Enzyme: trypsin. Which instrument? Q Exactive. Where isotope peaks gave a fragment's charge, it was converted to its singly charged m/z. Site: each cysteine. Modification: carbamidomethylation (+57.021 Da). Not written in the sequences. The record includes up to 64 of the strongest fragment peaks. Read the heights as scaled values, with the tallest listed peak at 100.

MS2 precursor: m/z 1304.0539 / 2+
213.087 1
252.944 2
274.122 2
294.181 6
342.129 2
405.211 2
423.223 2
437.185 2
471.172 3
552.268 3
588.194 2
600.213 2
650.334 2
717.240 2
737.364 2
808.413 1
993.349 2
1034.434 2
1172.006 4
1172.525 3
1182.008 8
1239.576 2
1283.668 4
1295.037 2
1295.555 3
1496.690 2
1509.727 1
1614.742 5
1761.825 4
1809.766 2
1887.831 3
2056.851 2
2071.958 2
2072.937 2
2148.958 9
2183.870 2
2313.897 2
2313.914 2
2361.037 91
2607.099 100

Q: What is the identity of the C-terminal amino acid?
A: Lysine (K)

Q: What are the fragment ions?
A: 213.09 = int. DP; 294.18 = y2; 342.13 = int. PDE; 405.21 = y3-H2O; 423.22 = y3; 471.17 = int. PDEE; 552.27 = y4; 588.19 = b5; 600.21 = int. PDEEE; 717.24 = b6; 993.35 = b8; 1172.01 = y19-H2O²⁺; 1172.53 = y19-NH3²⁺; 1283.67 = y10; 1295.04 = p-H2O²⁺; 1295.56 = p-NH3²⁺; 1509.73 = y12-H2O; 1614.74 = y13; 1761.83 = y14; 2148.96 = y17; 2313.91 = b19; 2361.04 = y19; 2607.10 = p

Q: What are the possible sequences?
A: MDPDEEEFSEDSLREFVEEFK - 0.99

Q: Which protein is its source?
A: Protein disulfide-isomerase (NEMVEDRAFT_v1g193399, A7STM8), residues 486 to 506.

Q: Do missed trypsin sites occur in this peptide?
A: Missed cleavage count: 1; located after R14.

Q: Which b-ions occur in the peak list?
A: b5, b6, b8 and b19.